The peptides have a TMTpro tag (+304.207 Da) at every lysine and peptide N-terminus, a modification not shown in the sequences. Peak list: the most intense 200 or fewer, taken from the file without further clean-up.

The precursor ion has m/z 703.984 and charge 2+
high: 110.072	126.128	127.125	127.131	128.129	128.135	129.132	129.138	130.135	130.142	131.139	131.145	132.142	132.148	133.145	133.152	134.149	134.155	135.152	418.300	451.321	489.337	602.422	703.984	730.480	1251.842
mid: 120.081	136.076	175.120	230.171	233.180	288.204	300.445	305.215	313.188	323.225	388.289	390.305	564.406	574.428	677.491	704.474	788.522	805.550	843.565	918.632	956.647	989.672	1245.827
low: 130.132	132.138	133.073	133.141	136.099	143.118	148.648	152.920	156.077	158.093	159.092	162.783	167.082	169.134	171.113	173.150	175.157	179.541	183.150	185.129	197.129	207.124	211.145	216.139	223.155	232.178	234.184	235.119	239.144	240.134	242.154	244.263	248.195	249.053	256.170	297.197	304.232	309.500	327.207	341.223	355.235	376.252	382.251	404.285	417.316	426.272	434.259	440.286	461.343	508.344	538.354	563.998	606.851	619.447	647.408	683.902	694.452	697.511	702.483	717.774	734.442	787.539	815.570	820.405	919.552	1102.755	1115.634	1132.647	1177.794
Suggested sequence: LAIQILK, probability 30%; else LAIQLLK, probability 30%; else LALQIIK, probability 30%
Peak identities, assuming the first: 128.135 (tag reporter), 126.128 (tag reporter), 132.148 (tag reporter), 127.131 (tag reporter), 129.132 (tag reporter), 131.145 (tag reporter), 129.138 (tag reporter), 128.129 (tag reporter), 134.155 (tag reporter), 130.142 (tag reporter), 130.135 (tag reporter), 127.125 (tag reporter), 131.139 (tag reporter), 133.145 (tag reporter), 133.152 (tag reporter), 134.149 (tag reporter), 132.142 (tag reporter), 135.152 (tag reporter), 451.321 (y1), 489.337 (b2), 418.300 (b1), 730.480 (b4), 703.984 (prec^2), 602.422 (b3), 305.215 (cleaved tag), 843.565 (b5), 564.406 (y2), 677.491 (y3), 390.305 (a1), 805.550 (y4), 989.672 (y6), 956.647 (b6), 918.632 (y5), 788.522 (y4-NH3), 313.188 (AIQ internal), 574.428 (a3), 426.272 (AIQI internal), 702.483 (a4), 461.343 (a2), 130.132 (tag reporter), 132.138 (tag reporter), 815.570 (a5), 355.235 (IQI internal), 787.539 (y4-H2O), 185.129 (AI internal), 133.141 (tag reporter)

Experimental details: Sample species: Homo sapiens. Proteins were subjected to digestion with trypsin. Mass spectrometer: Q Exactive HF-X. These are deconvoluted peaks, so an ion of higher charge, the precursor included, can appear at its 1+ m/z.